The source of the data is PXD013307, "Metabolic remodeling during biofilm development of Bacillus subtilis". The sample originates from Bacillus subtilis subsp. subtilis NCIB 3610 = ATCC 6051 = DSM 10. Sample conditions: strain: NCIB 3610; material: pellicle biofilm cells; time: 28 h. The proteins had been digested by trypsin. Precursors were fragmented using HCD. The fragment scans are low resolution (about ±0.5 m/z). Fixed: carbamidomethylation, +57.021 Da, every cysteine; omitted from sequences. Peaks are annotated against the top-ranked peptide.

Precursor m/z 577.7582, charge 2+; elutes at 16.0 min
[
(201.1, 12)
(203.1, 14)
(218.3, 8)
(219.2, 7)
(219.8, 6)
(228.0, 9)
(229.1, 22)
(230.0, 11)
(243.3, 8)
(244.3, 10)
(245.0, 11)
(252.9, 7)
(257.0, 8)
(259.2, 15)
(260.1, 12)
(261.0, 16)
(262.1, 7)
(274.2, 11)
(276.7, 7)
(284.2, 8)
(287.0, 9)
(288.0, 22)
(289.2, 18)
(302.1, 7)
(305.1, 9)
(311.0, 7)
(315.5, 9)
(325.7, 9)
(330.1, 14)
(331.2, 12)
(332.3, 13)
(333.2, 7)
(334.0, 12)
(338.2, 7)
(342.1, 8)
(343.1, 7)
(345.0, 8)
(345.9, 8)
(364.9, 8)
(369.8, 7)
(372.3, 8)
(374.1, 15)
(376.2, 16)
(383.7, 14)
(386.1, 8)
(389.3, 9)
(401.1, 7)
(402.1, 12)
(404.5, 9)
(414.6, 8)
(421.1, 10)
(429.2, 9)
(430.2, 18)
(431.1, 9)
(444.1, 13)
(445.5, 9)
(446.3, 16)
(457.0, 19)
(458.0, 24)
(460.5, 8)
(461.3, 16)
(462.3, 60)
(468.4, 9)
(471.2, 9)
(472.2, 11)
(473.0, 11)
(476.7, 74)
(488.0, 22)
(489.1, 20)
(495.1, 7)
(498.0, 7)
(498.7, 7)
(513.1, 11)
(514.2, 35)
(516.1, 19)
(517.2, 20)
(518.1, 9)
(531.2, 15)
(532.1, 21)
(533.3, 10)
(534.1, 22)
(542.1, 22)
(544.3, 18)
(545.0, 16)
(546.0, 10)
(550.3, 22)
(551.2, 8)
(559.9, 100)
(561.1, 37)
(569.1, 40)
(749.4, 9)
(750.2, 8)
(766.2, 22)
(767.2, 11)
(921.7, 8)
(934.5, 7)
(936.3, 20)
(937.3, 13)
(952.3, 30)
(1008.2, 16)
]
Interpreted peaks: 203.1 b2 | 245.0 y2-NH3 | 376.2 y3 | 383.7 y6++ | 458.0 b5-H2O | 476.7 y8++ | 514.2 y4-H2O | 532.1 y4 | 766.2 y6 | 767.2 y6 isotope | 934.5 y8-H2O | 952.3 y8 | 1008.2 b9
Potential peptides:
- SDGESFRNDK: confident
PTMs: none; Chemical formula: C46H71N15O20; Mass error: +1.6 ppm; Intensity explained: 20%; Bond coverage: 5 of 9; Precursor neutral mass: 1153.502 Da; Stretches of unproven order: S1-D2, G3-E4, S5-F6, N8-D9